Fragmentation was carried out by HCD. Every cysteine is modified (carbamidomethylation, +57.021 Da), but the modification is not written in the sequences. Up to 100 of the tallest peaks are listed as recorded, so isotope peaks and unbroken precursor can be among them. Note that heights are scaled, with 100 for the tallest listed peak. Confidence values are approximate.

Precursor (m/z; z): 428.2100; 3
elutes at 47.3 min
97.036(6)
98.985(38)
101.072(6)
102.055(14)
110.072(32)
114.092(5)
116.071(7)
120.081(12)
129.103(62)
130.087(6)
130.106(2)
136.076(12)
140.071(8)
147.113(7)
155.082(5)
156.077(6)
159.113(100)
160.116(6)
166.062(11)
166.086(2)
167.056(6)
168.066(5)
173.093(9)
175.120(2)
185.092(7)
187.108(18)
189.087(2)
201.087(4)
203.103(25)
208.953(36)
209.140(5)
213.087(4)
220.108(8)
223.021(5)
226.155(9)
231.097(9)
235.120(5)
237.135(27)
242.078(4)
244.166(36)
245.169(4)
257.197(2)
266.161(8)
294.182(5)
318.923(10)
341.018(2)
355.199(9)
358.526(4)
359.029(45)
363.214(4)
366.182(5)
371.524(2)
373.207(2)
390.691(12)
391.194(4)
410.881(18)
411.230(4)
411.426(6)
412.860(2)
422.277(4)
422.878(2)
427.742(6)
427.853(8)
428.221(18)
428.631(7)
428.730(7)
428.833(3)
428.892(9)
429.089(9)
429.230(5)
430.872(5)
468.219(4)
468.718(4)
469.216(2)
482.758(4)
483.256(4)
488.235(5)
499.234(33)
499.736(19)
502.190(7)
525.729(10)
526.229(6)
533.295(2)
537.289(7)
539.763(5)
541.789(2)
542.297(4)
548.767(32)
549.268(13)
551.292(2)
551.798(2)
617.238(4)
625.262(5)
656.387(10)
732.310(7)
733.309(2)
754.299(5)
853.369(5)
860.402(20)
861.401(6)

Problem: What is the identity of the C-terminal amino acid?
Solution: K = lysine.

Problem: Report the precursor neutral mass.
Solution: M = (m/z − 1.00728) × 3 = 1281.608 Da.

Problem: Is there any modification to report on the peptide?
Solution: Nope.

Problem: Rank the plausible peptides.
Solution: SVVHKEDDEPK - 0.90

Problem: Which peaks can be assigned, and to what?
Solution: 147.113: y1, 244.166: y2, 373.207: y3, 488.235: y4, 732.310: y6, 860.402: y7, 499.234: y8++, 548.767: y9++, 366.182: y9+++, 187.108: b2, 129.103: y1-H2O, 130.087: y1-NH3, 226.155: y2-H2O, 355.199: y3-H2O, 539.763: y9-H2O++, 159.113: a2, 102.055: E immonium, 110.072: H immonium, 130.106: y1-H2O iso1, 160.116: a2 iso1, 245.169: y2 iso1, 499.736: y8++ iso1, 549.268: y9++ iso1, 733.309: y6 iso1, 861.401: y7 iso1